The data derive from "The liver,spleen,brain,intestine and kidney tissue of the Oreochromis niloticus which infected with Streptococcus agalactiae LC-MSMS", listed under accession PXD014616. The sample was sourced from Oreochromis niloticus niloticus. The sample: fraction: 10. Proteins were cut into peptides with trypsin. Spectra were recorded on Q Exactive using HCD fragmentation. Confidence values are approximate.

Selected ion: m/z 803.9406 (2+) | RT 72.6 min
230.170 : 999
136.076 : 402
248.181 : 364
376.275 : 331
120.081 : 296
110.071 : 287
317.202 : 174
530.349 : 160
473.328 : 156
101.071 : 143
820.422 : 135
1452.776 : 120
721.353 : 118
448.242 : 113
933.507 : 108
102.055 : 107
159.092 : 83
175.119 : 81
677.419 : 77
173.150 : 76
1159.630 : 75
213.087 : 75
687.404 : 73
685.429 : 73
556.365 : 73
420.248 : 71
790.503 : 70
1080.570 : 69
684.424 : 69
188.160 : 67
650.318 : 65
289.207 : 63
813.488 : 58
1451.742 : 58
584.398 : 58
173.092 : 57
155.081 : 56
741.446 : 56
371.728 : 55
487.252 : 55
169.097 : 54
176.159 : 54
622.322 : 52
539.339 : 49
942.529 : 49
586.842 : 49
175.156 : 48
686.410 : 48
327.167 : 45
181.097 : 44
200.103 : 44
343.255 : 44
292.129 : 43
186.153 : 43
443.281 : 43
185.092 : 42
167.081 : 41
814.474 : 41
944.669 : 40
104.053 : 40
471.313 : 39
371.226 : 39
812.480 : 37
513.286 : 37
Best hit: [+229.1629]-SMPTFQFYK[+229.1629] [99%]
PTMs: a TMT 6/10/11-plex tag on the N-terminus and a TMT 6/10/11-plex tag on K9; Chemical formula: C71[13C]8H117N13[15N]2O18S; Bond coverage: 5 of 8; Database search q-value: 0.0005; Protein: Thioredoxin (LOC100692805, I3K547); Location: 75-83; Species: Oreochromis niloticus; Order taken from the database: P3-Q6
Peak labels: Imm-Q (101.071), Imm-M (104.053), Imm-F (120.081), Imm-Y (136.076), cleaved tag (230.170), a1+ (289.207), b1+ (317.202), y1+ (376.275), a2+ (420.248), b2+ (448.242), y2+ (539.339), y3+ (686.410), y7+ (1159.630)